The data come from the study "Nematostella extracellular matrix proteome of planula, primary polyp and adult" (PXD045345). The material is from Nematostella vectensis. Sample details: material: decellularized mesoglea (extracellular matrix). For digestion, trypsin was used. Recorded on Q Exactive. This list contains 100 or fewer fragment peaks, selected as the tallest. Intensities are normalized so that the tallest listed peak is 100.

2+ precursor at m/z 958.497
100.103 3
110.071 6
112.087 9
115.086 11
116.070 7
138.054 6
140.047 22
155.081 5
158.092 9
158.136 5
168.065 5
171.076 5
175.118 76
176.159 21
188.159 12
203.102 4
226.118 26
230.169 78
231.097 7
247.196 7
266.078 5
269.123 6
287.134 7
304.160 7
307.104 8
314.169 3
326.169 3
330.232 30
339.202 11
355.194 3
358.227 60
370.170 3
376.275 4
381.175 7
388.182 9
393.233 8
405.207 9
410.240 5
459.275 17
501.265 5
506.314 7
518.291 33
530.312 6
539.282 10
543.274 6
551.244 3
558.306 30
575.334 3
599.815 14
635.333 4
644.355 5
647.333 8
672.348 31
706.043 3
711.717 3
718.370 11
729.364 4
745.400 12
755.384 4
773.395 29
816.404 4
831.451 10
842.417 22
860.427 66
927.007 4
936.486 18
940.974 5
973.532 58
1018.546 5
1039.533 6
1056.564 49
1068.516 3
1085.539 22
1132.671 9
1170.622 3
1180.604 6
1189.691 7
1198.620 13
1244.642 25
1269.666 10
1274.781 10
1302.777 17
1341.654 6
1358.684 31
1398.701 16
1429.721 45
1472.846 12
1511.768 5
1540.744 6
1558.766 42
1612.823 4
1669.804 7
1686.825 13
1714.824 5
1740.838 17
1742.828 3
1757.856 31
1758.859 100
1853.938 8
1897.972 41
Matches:
1) (+229.16)-QEANTSPQLAELTER | almost certain, 99%
Molecular formula: C77[13C]4H135N22[15N]O30 | Calculated monoisotopic mass: 1914.9850 Da | Bond coverage: 13 of 14 | From protein: C2 domain-containing protein (NEMVEDRAFT_v1g242832, A7S4P7) | Protein's organism: Nematostella vectensis | Precursor neutral mass: 1914.979 Da
Marked peaks: tag ion = 230.169 | y1+ = 175.118 | b6+ = 860.427 | b1+ = 358.227 | y9+ = 1056.564 | y13+ = 1429.721 | y14+ = 1558.766 | y4+ = 518.291 | b4+ = 672.348 | y12+ = 1358.684 | b3+ = 558.306 | a1+ = 330.232 | b5+ = 773.395 | internal PQ = 226.118 | y11+ = 1244.642 | b6-H2O+ = 842.417 | b8+ = 1085.539 | a2+ = 459.275 | b11+ = 1398.701 | b9+ = 1198.620 | a5+ = 745.400 | y6+ = 718.370 | internal PQL = 339.202 | internal PQLAE = 539.282 | b10+ = 1269.666 | y7+ = 831.451 | y3+ = 405.207 | y1-NH3+ = 158.092 | y3-NH3+ = 388.182 | imm. R-NH3 = 112.087 | y5+ = 647.333 | internal TE = 231.097 | y2-NH3+ = 287.134 | y2+ = 304.160 | y12-NH3+ = 1341.654 | b9-H2O+ = 1180.604 | y9-NH3+ = 1039.533 | y14-H2O+ = 1540.744 | a3+ = 530.312 | internal PQLA = 410.240 | y4-NH3+ = 501.265 | a4+ = 644.355 | b5-H2O+ = 755.384 | b13+ = 1612.823 | internal TE-CO = 203.102 | internal LAE = 314.169 | b8-NH3+ = 1068.516 | a9+ = 1170.622